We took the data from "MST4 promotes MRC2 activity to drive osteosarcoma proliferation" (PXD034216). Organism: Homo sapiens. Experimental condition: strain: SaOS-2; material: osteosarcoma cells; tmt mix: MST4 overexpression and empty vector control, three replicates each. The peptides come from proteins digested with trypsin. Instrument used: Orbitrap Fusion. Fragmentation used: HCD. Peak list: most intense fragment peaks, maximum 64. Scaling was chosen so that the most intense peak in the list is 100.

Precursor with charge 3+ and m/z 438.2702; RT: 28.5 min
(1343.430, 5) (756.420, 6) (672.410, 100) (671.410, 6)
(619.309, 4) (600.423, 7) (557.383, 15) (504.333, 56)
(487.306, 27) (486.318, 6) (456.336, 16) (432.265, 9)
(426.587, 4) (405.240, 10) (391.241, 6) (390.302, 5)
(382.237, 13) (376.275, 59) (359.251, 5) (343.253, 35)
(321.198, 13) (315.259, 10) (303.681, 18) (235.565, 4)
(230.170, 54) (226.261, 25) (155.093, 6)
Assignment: [+229.1629]-ILTDHQK[+229.1629]
Est. probability: 99%
Modified residues: a TMT 6/10/11-plex tag on the N-terminus and a TMT 6/10/11-plex tag on K7 | Calculated monoisotopic mass: 1311.7916 Da | Mass error: -2.2 ppm | Intensity explained: 80% | Bond coverage: 6 of 6 | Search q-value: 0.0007 | Protein: Telomere-associated protein RIF1 (RIF1, Q5UIP0) | Residues: 1063-1069
Labelled peaks: 230.170 intact tag; 315.259 a1; 321.198 y3(2+); 343.253 b1; 359.251 y1-NH3; 376.275 y1; 405.240 b5(2+); 432.265 precursor-H2O(3+); 456.336 b2; 486.318 y2-H2O; 487.306 y2-NH3; 504.333 y2; 557.383 b3; 672.410 b4; 756.420 y4